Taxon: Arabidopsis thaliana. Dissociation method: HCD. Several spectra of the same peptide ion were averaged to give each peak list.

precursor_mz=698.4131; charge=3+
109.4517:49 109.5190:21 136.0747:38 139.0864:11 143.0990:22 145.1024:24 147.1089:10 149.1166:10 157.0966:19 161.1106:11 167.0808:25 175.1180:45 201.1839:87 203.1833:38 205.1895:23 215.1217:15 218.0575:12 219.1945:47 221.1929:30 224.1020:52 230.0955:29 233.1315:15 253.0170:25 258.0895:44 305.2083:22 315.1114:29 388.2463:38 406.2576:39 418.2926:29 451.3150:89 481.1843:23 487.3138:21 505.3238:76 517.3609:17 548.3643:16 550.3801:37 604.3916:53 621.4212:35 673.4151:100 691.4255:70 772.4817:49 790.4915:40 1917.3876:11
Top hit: [iTRAQ8plex]-TVVSVPC[Carbamidomethyl]GPSALAVK[iTRAQ8plex]
Posterior probability: 99%
Explained intensity: 50%
Protein match: Fructose-bisphosphate aldolase 3, chloroplastic (FBA3, Q9ZU52)
Residues: 181-195
Taxon: Arabidopsis thaliana
Ion assignments:
mz,ion
218.0575,internal C[Carbamidomethyl]G
230.0955,internal PC[Carbamidomethyl]-CO
258.0895,internal PC[Carbamidomethyl]
305.2083,tag ion
315.1114,internal PC[Carbamidomethyl]G
406.2576,b1
451.3150,y1
487.3138,b2-H2O
505.3238,b2
550.3801,y2
604.3916,b3
621.4212,y3
673.4151,b4-H2O
691.4255,b4
772.4817,b5-H2O
790.4915,b5